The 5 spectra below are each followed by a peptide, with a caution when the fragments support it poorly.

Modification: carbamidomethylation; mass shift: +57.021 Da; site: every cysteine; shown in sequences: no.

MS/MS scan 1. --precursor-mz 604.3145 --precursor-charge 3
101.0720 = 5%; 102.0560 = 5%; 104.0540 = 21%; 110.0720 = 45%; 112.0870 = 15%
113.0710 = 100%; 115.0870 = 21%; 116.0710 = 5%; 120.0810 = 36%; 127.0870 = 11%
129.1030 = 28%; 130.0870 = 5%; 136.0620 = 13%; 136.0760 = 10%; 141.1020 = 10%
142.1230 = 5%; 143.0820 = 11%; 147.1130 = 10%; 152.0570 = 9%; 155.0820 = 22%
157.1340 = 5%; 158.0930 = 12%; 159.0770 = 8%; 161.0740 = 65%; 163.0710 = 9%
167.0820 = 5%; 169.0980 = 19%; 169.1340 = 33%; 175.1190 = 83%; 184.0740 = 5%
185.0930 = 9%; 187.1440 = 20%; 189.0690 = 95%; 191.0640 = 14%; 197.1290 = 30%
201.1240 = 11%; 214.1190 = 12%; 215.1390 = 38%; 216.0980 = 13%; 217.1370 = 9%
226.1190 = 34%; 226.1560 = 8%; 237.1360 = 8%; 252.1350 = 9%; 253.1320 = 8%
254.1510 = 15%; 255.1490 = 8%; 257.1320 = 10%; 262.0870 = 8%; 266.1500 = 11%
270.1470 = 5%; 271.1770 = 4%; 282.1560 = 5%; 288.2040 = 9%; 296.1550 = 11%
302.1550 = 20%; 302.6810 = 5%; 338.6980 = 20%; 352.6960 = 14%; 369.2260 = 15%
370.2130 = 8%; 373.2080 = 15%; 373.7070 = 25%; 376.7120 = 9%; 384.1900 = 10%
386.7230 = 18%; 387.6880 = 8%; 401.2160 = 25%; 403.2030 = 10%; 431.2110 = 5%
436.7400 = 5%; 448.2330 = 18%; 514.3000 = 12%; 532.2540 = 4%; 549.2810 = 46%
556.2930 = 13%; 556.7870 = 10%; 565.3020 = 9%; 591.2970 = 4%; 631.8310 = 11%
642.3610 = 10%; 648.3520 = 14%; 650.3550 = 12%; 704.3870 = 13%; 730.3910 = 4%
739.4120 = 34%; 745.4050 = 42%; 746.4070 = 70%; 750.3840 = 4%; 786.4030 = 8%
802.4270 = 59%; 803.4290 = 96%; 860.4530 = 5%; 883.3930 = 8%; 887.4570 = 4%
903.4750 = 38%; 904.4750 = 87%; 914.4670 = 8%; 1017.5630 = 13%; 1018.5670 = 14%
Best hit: not identified

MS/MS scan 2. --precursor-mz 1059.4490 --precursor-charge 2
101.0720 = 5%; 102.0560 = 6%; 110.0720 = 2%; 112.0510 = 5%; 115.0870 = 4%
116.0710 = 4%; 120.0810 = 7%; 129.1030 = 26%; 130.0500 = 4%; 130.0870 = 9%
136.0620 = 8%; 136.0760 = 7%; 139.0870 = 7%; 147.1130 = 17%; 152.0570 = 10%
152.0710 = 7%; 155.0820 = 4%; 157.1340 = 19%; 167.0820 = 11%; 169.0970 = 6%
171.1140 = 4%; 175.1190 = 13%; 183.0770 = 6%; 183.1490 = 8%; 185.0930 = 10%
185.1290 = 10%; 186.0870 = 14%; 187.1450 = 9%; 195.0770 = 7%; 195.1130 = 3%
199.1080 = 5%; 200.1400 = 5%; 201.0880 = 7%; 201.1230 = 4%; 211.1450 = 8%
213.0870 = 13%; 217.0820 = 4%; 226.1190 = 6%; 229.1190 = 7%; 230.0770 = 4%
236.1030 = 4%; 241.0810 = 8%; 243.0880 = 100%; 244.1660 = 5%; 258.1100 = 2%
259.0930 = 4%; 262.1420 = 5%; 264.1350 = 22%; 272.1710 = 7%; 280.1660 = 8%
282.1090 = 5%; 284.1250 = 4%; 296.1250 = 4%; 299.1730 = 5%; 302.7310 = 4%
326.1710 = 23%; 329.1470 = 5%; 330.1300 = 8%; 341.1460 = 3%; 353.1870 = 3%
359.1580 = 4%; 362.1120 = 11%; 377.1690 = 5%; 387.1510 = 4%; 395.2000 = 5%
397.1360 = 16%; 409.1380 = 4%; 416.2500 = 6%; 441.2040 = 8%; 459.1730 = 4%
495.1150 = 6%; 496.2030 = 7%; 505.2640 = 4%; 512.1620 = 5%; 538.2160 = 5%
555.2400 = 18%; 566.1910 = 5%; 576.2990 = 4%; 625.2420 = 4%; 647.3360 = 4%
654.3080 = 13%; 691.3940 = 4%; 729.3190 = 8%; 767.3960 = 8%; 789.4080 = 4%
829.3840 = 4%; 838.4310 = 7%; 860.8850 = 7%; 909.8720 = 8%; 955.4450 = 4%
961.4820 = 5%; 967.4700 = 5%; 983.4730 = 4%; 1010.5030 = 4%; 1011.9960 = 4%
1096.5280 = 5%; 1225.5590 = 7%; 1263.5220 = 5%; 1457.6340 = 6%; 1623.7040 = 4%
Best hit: ANLPPS[+79.9663]PPMSSEASFEGYR via the M+1 peak
Confidence: more likely than not, 65%
Competing matches: -
Fragment assignments: y1 (175.1190); y3 (395.2000); y7 (829.3840); y11 (1263.5220); y13 (1457.6340); y13²⁺ (729.3190); y16²⁺ (909.8720); b2 (186.0870); b3 (299.1730); y15-H3PO4 (1623.7040); y16-H3PO4²⁺ (860.8850); E immonium (102.0560); F immonium (120.0810); Y immonium (136.0760)

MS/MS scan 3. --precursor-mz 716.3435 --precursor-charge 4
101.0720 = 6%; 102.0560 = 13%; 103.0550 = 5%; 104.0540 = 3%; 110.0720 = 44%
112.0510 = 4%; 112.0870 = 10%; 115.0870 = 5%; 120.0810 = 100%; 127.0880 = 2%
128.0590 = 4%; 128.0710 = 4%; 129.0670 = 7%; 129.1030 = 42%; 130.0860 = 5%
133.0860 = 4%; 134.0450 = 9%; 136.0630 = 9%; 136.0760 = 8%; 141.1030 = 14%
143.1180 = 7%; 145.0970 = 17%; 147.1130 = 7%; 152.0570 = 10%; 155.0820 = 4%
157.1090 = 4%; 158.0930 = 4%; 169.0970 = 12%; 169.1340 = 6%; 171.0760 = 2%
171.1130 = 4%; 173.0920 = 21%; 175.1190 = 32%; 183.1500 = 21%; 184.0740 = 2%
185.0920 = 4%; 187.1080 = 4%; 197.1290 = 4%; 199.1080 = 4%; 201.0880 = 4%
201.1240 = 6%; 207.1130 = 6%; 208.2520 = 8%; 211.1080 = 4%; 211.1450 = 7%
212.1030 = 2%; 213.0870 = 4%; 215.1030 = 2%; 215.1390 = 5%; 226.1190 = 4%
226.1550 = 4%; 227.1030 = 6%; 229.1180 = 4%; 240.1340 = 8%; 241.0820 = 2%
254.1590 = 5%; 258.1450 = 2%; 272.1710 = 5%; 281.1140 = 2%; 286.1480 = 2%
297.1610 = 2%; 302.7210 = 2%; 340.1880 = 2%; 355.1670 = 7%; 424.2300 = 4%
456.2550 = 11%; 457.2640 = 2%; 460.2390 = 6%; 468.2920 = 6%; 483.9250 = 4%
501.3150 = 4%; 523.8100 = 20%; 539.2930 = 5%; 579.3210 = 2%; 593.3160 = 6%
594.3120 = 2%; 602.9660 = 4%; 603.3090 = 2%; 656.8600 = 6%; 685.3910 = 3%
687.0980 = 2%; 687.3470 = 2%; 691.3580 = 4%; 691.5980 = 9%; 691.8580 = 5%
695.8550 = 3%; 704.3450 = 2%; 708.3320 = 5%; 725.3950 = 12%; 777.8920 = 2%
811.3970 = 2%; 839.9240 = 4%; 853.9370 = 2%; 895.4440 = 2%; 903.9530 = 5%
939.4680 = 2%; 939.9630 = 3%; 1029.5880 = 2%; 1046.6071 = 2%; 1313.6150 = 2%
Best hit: RES[+79.9663]LAASSTAGANDHHEPPVREPPVR via the M+2 peak
Confidence: more likely than not, 80%
Competing matches: -
Fragment assignments: y1 (175.1190); y4 (468.2920); y9 (1046.6071); y9²⁺ (523.8100); y11²⁺ (656.8600); y12²⁺ (725.3950); y12³⁺ (483.9250); y14²⁺ (839.9240); y16²⁺ (903.9530); y16³⁺ (602.9660); y17²⁺ (939.4680); b2 (286.1480); y1-H2O (157.1090); y1-NH3 (158.0930); y5-H2O (579.3210); y9-NH3 (1029.5880); y16-NH3²⁺ (895.4440); b3-H3PO4 (355.1670); b5-H3PO4 (539.2930); b14-H3PO4 (1313.6150); p-H3PO4⁴⁺ (691.3580); E immonium (102.0560); H immonium (110.0720); R-NH3 immonium (112.0870); y17²⁺ M+1 (939.9630)

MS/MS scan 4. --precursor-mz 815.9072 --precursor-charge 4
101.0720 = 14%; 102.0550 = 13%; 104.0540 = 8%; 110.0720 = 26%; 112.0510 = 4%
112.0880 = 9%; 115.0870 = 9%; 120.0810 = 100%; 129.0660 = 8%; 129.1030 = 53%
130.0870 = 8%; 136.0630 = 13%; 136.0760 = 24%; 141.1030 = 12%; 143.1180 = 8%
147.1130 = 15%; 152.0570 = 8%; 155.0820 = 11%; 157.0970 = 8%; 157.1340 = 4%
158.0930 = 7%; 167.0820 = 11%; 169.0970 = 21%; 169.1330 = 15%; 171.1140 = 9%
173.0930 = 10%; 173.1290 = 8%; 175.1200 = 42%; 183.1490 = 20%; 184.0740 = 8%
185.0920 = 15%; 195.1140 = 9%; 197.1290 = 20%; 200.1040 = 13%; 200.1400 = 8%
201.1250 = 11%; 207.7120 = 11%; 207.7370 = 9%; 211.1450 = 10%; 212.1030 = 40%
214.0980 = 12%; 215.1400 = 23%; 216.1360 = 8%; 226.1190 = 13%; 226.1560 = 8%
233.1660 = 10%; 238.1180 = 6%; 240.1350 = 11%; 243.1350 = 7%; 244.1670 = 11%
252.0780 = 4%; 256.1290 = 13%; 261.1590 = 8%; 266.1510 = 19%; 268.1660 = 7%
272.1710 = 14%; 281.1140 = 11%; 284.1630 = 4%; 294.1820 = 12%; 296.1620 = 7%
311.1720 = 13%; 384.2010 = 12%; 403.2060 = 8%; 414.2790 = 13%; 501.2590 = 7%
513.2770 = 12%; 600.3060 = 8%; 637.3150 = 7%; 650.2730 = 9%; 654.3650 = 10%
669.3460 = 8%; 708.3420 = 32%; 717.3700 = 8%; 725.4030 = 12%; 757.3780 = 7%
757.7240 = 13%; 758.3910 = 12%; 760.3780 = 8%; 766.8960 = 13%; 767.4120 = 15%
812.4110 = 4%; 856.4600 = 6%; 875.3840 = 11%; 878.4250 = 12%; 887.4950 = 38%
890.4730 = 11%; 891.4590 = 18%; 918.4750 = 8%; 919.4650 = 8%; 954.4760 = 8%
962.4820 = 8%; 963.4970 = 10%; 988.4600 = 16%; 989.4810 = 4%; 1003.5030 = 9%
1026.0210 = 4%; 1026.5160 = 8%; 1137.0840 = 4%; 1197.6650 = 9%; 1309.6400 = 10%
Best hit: RASS[+79.9663]PAPGAIPPAPVSPTSKPSYAPGHSPPGSR via the M+2 peak
Confidence: more likely than not, 65%
Competing matches: RAS[+79.9663]SPAPGAIPPAPVSPTSKPSYAPGHSPPGSR via the M+2 peak - less likely, 25%
Taxon: Neurospora crassa
Fragment assignments for the first candidate: y1 (175.1200); y5 (513.2770); y6 (600.3060); y9 (891.4590); y10 (962.4820); y13 (1309.6400); y20²⁺ (1003.5030); y20³⁺ (669.3460); y23³⁺ (757.7240); b3²⁺ (158.0930); b6 (650.2730); b9 (875.3840); b10 (988.4600); y4-NH3²⁺ (200.1040); b4-H3PO4 (384.2010); b5-H2O²⁺ (281.1140); b10-H3PO4 (890.4730); b16-NH3²⁺ (760.3780); int APG (226.1190); int PAP (266.1510); int APV (268.1660); int PVS (284.1630); H immonium (110.0720); R-NH3 immonium (112.0880); Y immonium (136.0760)

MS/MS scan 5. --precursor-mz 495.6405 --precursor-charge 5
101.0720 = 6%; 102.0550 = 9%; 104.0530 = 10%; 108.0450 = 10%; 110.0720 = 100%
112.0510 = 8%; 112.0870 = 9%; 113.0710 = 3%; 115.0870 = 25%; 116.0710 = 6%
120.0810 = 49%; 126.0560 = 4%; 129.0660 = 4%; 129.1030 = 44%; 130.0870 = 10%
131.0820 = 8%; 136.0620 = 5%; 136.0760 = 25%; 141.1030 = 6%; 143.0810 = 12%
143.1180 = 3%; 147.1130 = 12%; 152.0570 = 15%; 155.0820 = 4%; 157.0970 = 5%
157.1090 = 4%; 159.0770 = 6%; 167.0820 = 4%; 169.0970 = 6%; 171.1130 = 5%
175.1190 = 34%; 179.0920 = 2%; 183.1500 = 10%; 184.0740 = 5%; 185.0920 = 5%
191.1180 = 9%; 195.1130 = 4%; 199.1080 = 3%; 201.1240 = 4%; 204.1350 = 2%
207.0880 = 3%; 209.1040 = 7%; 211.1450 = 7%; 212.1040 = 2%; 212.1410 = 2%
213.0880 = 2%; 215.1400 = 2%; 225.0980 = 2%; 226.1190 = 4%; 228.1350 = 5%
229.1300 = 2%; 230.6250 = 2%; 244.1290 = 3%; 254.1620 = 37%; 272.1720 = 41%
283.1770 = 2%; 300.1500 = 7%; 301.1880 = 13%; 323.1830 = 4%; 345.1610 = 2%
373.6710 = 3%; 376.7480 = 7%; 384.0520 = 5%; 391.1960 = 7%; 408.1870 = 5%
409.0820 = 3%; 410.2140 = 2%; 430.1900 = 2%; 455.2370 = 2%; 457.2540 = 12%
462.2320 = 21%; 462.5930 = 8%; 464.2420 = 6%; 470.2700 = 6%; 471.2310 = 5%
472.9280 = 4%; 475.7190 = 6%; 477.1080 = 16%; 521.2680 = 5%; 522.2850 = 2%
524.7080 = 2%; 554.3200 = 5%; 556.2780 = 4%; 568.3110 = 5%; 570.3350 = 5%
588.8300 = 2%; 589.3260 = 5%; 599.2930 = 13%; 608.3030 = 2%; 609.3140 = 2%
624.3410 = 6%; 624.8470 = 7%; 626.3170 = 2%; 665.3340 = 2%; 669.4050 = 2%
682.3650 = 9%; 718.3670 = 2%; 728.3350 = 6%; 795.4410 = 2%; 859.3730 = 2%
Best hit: LPPSGSSAAATTHHQHLNLNS[+79.9663]PR via the M+1 peak
Confidence: highly likely, 90%
Competing matches: -
Chemical formula: C101H162N35O36P; Theoretical neutral mass: 2472.1659 Da; Taxon: Neurospora crassa
Fragment assignments: y1 (175.1190); y2 (272.1720); b2 (211.1450); b7 (626.3170); y1-H2O (157.1090); y2-H2O (254.1620); y4-H3PO4 (455.2370); y5-H3PO4 (568.3110); y6-H3PO4 (682.3650); y7-H3PO4 (795.4410); y12-H3PO4²⁺ (718.3670); b6-H2O (521.2680); b7-H2O (608.3030); a2 (183.1500); int AAT-H2O (226.1190); int AAT (244.1290); Q immonium (101.0720); H immonium (110.0720); R-NH3 immonium (112.0870)

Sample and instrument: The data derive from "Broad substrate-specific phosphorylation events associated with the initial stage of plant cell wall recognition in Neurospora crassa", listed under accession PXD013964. Sample species: Neurospora crassa. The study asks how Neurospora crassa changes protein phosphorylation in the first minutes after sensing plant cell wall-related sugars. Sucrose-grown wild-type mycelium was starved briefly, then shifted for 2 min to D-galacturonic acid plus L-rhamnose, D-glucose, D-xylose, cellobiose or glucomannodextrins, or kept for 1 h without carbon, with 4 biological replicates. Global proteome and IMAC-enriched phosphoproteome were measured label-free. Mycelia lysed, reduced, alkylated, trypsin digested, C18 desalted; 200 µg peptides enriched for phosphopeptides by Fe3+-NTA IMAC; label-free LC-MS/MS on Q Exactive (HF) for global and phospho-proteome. The proteins had been digested by trypsin.